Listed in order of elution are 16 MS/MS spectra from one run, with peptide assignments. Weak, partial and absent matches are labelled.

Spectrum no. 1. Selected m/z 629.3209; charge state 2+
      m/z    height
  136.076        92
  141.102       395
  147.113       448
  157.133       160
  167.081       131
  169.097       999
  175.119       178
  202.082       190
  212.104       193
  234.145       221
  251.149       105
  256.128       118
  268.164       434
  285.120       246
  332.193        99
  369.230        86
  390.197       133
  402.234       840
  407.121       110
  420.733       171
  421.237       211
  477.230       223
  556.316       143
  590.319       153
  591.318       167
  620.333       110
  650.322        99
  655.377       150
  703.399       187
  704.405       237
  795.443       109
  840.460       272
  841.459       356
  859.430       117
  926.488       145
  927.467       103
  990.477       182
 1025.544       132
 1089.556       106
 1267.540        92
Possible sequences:
1) PAVMGM(ox)GPVPASK (secure)
Share of listed intensity explained: 48%
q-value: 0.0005
Assignments: 147.113 [y1+], 234.145 [y2+], 402.234 [y4+], 655.377 [y7+], 859.430 [y9+], 990.477 [y10+], 1089.556 [y11+], 169.097 [b2+], 268.164 [b3+], 1025.544 [y11-CH4SO+], 141.102 [a2+], 256.128 [PAS internal]

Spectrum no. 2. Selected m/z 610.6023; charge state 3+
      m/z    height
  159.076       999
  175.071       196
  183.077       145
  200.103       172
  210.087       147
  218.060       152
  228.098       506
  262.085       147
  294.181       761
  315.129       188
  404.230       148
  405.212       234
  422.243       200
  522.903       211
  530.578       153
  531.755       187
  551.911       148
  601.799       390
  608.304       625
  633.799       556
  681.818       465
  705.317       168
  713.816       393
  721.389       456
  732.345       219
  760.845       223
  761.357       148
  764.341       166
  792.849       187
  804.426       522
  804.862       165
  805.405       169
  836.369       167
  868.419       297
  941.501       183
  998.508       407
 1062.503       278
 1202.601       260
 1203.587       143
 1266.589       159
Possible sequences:
1) ASSGTC(cam)GFGHM(ox)LGEQFK (secure)
Share of listed intensity explained: 83%
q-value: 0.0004
Assignments: 294.181 [y2+], 422.243 [y3+], 608.304 [y5+], 721.389 [y6+], 868.419 [y7+], 1062.503 [y9+], 531.755 [y9++], 1266.589 [y11+], 633.799 [y11++], 713.816 [y12++], 764.341 [y13++], 792.849 [y14++], 836.369 [y15++], 159.076 [b2+], 404.230 [y3-H2O+], 405.212 [y3-NH3+], 804.426 [y7-CH4SO+], 998.508 [y9-CH4SO+], 1202.601 [y11-CH4SO+], 601.799 [y11-CH4SO++], 681.818 [y12-CH4SO++], 732.345 [y13-CH4SO++], 760.845 [y14-CH4SO++], 228.098 [b3-H2O+], 175.071 [SS internal], 218.060 [C(cam)G internal], 262.085 [TC(cam) internal], 315.129 [GEQ internal]

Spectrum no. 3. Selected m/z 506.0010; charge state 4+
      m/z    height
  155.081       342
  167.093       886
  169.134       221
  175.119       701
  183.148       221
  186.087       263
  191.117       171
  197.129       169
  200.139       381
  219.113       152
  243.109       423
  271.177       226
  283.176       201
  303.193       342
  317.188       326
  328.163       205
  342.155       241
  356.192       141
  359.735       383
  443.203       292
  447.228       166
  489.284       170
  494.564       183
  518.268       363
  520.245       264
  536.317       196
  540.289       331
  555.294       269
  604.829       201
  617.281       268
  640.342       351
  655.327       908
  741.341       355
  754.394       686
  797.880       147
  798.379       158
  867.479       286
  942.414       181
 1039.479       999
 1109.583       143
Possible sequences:
1) AGANIITFH(cam)PEASDHIDR (uncertain)
Assignments: 175.119 [y1+], 540.289 [y4+], 655.327 [y5+], 328.163 [y5++], 219.113 [y5+++], 942.414 [y8+], 1039.479 [y9+], 520.245 [y9++], 617.281 [y10++], 494.564 [y12+++], 797.880 [y13++], 741.341 [b14++], 243.109 [GAN internal], 356.192 [GANI internal], 443.203 [TFH(cam) internal], 798.379 [y13++ isotope]

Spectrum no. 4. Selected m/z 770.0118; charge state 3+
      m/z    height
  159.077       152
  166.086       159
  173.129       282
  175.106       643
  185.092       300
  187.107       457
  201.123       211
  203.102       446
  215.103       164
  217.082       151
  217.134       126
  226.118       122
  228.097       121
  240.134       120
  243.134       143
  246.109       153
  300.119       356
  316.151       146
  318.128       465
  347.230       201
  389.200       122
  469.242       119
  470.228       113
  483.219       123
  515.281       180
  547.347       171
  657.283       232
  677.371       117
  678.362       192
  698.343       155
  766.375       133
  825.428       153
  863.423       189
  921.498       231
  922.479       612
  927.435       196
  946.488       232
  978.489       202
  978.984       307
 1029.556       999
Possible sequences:
1) SDQQQANQQDDQPFFN(deam)IQR (uncertain)
2) SDQQQANQQDDQPFFNIQ(deam)R (outside chance)
Positional isomers that this scan does not fully resolve.
Assignments under the best match: 678.362 [y5+], 825.428 [y6+], 922.479 [y7+]

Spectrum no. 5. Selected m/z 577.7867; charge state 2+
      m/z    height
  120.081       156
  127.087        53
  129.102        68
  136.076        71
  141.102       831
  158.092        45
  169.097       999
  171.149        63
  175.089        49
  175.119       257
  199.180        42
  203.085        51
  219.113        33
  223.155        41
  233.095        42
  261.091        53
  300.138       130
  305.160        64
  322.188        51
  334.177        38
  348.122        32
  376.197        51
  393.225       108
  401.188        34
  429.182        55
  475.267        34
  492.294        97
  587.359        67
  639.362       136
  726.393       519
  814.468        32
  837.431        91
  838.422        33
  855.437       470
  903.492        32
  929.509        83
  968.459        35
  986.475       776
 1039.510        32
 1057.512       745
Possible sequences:
1) PAMESFVAFR (secure)
Share of listed intensity explained: 91%
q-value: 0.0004
Assignments: 175.119 [y1+], 322.188 [y2+], 393.225 [y3+], 492.294 [y4+], 639.362 [y5+], 726.393 [y6+], 855.437 [y7+], 986.475 [y8+], 1057.512 [y9+], 169.097 [b2+], 300.138 [b3+], 429.182 [b4+], 158.092 [y1-NH3+], 305.160 [y2-NH3+], 376.197 [y3-NH3+], 475.267 [y4-NH3+], 837.431 [y7-H2O+], 968.459 [y8-H2O+], 1039.510 [y9-H2O+], 141.102 [a2+], 401.188 [a4+], 175.089 [AM-CO internal], 203.085 [AM internal], 219.113 [AF internal], 233.095 [ME-CO internal], 261.091 [ME internal], 334.177 [SFV internal], 348.122 [MES internal], 120.081 [imm(F)]

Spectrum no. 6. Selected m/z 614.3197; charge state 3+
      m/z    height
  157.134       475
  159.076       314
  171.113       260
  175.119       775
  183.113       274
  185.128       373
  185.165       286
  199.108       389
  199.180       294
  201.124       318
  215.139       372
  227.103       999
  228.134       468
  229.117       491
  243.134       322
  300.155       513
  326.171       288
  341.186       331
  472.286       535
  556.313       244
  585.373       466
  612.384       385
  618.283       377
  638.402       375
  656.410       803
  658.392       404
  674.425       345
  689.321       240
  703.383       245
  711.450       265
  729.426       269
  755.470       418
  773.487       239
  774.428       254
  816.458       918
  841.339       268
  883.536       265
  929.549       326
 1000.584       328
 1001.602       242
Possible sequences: no reliable match

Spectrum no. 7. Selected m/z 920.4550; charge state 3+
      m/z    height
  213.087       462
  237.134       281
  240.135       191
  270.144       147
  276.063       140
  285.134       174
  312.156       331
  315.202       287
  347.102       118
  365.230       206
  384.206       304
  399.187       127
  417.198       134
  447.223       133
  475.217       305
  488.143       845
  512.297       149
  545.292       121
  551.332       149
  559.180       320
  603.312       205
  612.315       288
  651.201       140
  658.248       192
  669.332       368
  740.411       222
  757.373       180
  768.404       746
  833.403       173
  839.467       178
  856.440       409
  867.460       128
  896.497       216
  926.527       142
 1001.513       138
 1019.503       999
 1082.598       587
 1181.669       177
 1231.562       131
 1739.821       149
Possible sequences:
1) VSTEKPDVYPDC(cam)DAVGVEVFHVKPA picked at isotope +1 (probable)
Share of listed intensity explained: 57%
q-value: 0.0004
Assignments: 315.202 [y3+], 551.332 [y5+], 1082.598 [y10+], 1181.669 [y11+], 417.198 [b4+], 545.292 [b5+], 757.373 [b7+], 856.440 [b8+], 1019.503 [b9+], 270.144 [b3-H2O+], 399.187 [b4-H2O+], 312.156 [PDV internal], 347.102 [C(cam)DA internal], 365.230 [HVK internal], 384.206 [VFH internal], 475.217 [PDVY internal], 488.143 [PDC(cam)D internal], 512.297 [FHVK internal], 559.180 [PDC(cam)DA internal], 658.248 [PDC(cam)DAV internal]

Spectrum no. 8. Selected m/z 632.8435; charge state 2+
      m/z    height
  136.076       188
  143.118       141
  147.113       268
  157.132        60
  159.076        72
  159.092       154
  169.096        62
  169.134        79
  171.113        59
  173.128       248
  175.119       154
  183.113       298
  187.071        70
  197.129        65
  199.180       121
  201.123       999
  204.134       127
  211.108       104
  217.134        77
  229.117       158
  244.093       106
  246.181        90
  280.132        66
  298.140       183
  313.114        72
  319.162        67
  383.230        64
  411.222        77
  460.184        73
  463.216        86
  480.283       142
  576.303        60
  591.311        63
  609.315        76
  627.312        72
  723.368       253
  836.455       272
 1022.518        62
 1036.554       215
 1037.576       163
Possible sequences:
1) EVSLLN(deam)QSFVK (uncertain)
2) EVSLLNQ(deam)SFVK (uncertain)
Positional isomers that this scan does not fully resolve.
Assignments under the best match: 147.113 [y1+], 246.181 [y2+], 480.283 [y4+], 723.368 [y6+], 836.455 [y7+], 1036.554 [y9+], 229.117 [b2+], 591.311 [y5-NH3+], 211.108 [b2-H2O+], 298.140 [b3-H2O+], 411.222 [b4-H2O+], 201.123 [a2+], 244.093 [N(deam)Q internal]

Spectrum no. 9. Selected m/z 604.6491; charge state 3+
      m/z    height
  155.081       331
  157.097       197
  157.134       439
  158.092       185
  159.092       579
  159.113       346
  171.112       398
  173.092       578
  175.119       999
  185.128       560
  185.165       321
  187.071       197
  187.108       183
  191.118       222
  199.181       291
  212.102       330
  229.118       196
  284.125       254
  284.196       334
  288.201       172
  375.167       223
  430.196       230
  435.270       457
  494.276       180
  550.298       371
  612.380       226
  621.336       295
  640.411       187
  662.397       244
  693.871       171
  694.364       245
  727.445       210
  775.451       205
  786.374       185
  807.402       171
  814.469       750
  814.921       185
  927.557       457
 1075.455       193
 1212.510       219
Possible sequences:
1) LLHGIQLDDGEAN(deam)FLR (probable)
Share of listed intensity explained: 25%
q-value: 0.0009
Assignments: 175.119 [y1+], 288.201 [y2+], 435.270 [y3+], 550.298 [y4+], 621.336 [y5+], 807.402 [y7+], 662.397 [b6+], 158.092 [y1-NH3+], 199.181 [a2+]

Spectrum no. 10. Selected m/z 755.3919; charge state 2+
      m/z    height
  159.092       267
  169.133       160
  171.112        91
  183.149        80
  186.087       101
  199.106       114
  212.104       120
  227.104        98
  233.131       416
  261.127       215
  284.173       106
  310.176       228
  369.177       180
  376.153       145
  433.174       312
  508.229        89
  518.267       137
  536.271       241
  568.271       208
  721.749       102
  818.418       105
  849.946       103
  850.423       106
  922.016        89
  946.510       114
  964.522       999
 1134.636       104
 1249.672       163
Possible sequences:
1) M(ox)LDGLPNLQDLHK (favoured)
Assignments: 284.173 [y2+], 964.522 [y8+], 1134.636 [y10+], 1249.672 [y11+], 261.127 [b2+], 376.153 [b3+], 433.174 [b4+], 946.510 [y8-H2O+], 369.177 [b4-CH4SO+], 233.131 [a2+], 171.112 [GL internal], 212.104 [PN internal], 568.271 [PNLQD internal]

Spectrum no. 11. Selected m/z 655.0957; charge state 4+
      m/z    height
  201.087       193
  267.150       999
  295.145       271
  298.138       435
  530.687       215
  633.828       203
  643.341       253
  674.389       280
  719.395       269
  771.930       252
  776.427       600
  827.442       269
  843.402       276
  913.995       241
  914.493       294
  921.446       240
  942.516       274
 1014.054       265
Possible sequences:
1) FFPAEAAGGVQMLK(cam)SLHGPFSQLK (outside chance)
2) FFPAEAAGGVQMLKSLH(cam)GPFSQLK (outside chance)
Positional isomers that this scan does not fully resolve.
Assignments under the best match: 719.395 [y6+], 776.427 [y7+], 771.930 [y13++], 913.995 [y16++], 942.516 [y17++], 295.145 [b2+], 827.442 [y14-NH3++], 267.150 [a2+], 201.087 [AE internal], 298.138 [PAE internal], 914.493 [y16++ isotope]

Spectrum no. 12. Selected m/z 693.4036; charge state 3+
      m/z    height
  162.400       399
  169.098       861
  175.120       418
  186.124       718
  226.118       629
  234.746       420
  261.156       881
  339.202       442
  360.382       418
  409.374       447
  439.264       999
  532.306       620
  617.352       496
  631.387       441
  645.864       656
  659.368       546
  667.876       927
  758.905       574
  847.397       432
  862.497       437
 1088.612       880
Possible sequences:
1) AVK(cam)TVLAHLENTIVSALNK (outside chance)
2) AVKTVLAH(cam)LENTIVSALNK (outside chance)
Positional isomers that this scan does not fully resolve.
Assignments under the best match: 261.156 [y2+], 532.306 [y5+], 631.387 [y6+], 1088.612 [y10+], 439.264 [b8++], 617.352 [b11++], 667.876 [b12++], 339.202 [b3-NH3+], 659.368 [b12-NH3++]

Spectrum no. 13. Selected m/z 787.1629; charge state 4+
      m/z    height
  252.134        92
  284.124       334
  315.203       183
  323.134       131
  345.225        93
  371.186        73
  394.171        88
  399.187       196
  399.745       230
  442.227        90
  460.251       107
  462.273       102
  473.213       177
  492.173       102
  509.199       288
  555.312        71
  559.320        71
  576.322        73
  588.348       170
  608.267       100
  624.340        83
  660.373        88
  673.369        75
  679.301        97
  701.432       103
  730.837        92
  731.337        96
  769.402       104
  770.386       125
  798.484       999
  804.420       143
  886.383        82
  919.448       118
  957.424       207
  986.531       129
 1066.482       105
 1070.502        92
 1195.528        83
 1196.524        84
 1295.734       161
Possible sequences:
1) KVGGEDGQDAIENFYLIPTAEVPLTNVVR picked at isotope +1 (probable)
Share of listed intensity explained: 42%
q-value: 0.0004
Assignments: 588.348 [y5+], 701.432 [y6+], 798.484 [y7+], 399.745 [y7++], 1295.734 [y12+], 886.383 [b9+], 957.424 [b10+], 1070.502 [b11+], 730.837 [b14++], 399.187 [PTAE internal], 731.337 [b14++ isotope]

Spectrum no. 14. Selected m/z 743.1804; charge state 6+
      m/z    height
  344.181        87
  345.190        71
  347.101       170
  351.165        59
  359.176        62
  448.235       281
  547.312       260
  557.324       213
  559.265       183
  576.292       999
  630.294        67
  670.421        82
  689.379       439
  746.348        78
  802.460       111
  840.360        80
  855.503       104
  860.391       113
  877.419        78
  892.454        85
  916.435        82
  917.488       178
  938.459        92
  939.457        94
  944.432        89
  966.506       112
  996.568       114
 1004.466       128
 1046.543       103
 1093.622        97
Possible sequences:
1) ALGC(cam)EVTELFC(cam)DVDGHFPNHHPDPAHVEN(deam)LQDLIQC(cam)LR (outside chance)
2) ALGC(cam)EVTELFC(cam)DVDGHFPNHHPDPAHVENLQ(deam)DLIQC(cam)LR (outside chance)
3) ALGC(cam)EVTELFC(cam)DVDGHFPNHHPDPAHVENLQDLIQC(cam)LR picked at isotope +1 (outside chance)
4) ALGC(cam)EVTELFC(cam)DVDGHFPN(deam)HHPDPAHVENLQDLIQC(cam)LR (outside chance)
The extra dalton could be deamidation or an isotope peak.
Assignments under the best match: 448.235 [y3+], 576.292 [y4+], 689.379 [y5+], 345.190 [y5++], 802.460 [y6+], 917.488 [y7+], 630.294 [b6+], 860.391 [b8+], 559.265 [y4-NH3+], 344.181 [TEL internal], 347.101 [GC(cam)E internal]

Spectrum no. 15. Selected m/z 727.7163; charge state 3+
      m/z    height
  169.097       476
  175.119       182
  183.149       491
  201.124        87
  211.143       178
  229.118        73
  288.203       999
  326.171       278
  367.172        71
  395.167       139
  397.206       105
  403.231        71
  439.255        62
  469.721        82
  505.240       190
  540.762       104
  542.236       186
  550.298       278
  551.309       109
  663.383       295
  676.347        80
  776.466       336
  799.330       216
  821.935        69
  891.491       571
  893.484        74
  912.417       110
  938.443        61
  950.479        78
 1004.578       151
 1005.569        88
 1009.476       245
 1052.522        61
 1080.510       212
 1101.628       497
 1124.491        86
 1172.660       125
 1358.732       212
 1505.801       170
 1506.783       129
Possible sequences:
1) APIN(deam)AAHFGEAPIDLIFDLR (secure)
Share of listed intensity explained: 85%
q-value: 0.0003
Assignments: 175.119 [y1+], 288.203 [y2+], 403.231 [y3+], 550.298 [y4+], 663.383 [y5+], 776.466 [y6+], 891.491 [y7+], 1004.578 [y8+], 1101.628 [y9+], 1172.660 [y10+], 1358.732 [y12+], 1505.801 [y13+], 821.935 [y14++], 950.479 [y17++], 169.097 [b2+], 397.206 [b4+], 676.347 [b7+], 1009.476 [b10+], 505.240 [b10++], 1080.510 [b11+], 540.762 [b11++], 1052.522 [a11+], 183.149 [PI-CO internal], 201.124 [IN(deam)-CO internal], 211.143 [PI internal], 229.118 [IN(deam) internal], 326.171 [PIN(deam) internal], 395.167 [N(deam)AAH internal], 439.255 [PIDL internal]

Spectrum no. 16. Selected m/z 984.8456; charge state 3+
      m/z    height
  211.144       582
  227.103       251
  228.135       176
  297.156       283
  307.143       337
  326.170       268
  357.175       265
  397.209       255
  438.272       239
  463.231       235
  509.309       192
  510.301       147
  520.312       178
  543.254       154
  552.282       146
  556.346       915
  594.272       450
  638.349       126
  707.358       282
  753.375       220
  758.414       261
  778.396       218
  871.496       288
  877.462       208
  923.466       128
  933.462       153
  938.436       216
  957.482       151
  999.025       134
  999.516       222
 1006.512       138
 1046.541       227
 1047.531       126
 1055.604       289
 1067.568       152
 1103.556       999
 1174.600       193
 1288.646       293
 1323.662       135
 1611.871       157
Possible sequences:
1) SISSLGGLGGTYFTPIINAPEVAIMGVC(cam)K (probable)
Share of listed intensity explained: 50%
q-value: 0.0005
Assignments: 307.143 [y2+], 463.231 [y4+], 594.272 [y5+], 707.358 [y6+], 778.396 [y7+], 877.462 [y8+], 1006.512 [y9+], 1103.556 [y10+], 552.282 [y10++], 1174.600 [y11+], 1288.646 [y12+], 1611.871 [y15+], 357.175 [b4-H2O+], 1323.662 [b14-H2O+], 228.135 [LGG internal], 326.170 [PEV internal], 397.209 [APEV internal], 438.272 [PIIN internal], 509.309 [PIINA internal]

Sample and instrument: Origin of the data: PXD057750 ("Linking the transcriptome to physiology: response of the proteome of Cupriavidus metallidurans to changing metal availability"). The sample derives from Cupriavidus metallidurans CH34. Conditions of this sample: medium: Tris-buffered mineral salt medium with sodium gluconate. Protein cleavage by trypsin. Instrument = Orbitrap Exploris 480; fragmentation = HCD.